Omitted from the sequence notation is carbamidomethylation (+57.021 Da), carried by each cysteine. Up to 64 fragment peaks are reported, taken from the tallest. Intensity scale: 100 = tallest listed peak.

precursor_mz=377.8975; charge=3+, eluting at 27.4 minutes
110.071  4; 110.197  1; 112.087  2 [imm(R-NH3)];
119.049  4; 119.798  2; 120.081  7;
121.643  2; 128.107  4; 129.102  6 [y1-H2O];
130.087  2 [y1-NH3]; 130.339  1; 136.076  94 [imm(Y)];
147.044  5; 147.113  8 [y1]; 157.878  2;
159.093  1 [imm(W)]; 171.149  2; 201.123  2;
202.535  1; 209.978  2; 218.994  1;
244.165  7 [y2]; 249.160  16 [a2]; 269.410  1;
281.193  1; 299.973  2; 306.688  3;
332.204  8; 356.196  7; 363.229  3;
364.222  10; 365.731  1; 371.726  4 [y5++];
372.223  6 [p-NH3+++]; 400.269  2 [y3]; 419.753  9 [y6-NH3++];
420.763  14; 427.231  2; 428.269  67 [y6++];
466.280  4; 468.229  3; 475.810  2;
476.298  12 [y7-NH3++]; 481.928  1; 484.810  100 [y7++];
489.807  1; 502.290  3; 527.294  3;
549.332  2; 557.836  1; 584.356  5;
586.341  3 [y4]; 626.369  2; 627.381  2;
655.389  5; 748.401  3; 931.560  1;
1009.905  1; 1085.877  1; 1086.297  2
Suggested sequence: YILRWRPK (almost certain, 99%)
Chemical formula: C55H86N16O10
Share of listed intensity explained: 71%
Protein: Fibronectin (FN1, P02751)
Residues: 641-648
Protein's organism: Homo sapiens
Neutral mass: 1130.671 Da
Order not fixed by the main ion series: none

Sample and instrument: Sample from Homo sapiens. Proteins were digested with trypsin. The fragments were produced by HCD.